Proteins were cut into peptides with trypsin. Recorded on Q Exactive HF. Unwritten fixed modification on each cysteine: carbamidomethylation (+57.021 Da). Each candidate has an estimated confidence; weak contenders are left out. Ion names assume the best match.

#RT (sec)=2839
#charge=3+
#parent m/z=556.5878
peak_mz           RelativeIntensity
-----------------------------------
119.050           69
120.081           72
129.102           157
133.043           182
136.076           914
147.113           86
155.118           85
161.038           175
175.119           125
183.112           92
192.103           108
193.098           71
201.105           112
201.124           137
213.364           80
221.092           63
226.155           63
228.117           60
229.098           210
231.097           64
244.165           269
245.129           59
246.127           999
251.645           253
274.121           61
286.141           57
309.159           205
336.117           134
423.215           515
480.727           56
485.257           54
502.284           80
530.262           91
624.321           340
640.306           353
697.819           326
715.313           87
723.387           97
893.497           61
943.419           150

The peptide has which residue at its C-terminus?
Residue: arginine (R).

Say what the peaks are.
a1 (133.043); imm(Y) (136.076); y1 (175.119); int(GY-CO) (193.098); int(GY) (221.092); a2 (246.127); y4++ (251.645); b2 (274.121); int(IDG) (286.141); y5++ (309.159); int(DGY) (336.117); y7++ (423.215); y8++ (480.727); y4-NH3 (485.257); y4 (502.284); y9++ (530.262); y11++ (640.306); y12++ (697.819); y6-NH3 (715.313); y8-NH3 (943.419)

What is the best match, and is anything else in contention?
1) CIDGYVDLDDNRGR [99%]

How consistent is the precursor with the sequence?
Theoretical m/z 556.5863; mass error +2.8 ppm.

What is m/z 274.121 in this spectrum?
The identity of the m/z 274.121 peak is b2: the first 2 residues (CI), charge 1+.

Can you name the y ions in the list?
y1, y4, y5, y7, y8, y9, y11 and y12.

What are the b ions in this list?
b2.